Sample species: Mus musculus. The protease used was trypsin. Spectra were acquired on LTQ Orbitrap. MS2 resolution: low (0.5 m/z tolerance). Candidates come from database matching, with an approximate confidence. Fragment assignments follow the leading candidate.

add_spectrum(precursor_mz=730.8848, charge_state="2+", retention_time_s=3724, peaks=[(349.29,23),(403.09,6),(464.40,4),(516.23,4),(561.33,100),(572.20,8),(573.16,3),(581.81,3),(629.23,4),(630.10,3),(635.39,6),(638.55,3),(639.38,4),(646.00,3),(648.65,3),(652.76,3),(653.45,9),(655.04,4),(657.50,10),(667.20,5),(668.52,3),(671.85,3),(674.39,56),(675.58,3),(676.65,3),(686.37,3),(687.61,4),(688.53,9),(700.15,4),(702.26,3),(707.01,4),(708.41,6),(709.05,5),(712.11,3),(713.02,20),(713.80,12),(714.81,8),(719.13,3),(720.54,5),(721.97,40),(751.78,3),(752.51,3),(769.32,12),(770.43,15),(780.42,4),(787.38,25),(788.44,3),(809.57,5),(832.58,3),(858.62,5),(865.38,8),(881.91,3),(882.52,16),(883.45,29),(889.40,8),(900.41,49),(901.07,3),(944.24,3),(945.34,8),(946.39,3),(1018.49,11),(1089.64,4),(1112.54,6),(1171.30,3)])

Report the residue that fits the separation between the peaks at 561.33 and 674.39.
The step is 113.06; leucine or isoleucine (L/I) has residue mass 113.08 and matches it.

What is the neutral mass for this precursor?
1459.755 Da, calculated as (m/z − 1.00728) × 2.

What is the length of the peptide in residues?
14 residues.

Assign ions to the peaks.
y3 = 349.29, y4 = 464.40, y5 = 561.33, y6 = 674.39, y8 = 858.62, y9 = 1018.49, y10 = 1089.64, b9 = 900.41, b11 = 1112.54, b8-H2O = 769.32, b9-H2O = 882.52, b9-NH3 = 883.45, y7-NH3 or b8-NH3 = 770.43, b8 or y7 = 787.38, precursor-H2O 2+ = 721.97, y6 iso1 = 675.58

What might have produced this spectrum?
1. GLSNAC[+57.0215]ALLPDPAR[+6.0201] [99%]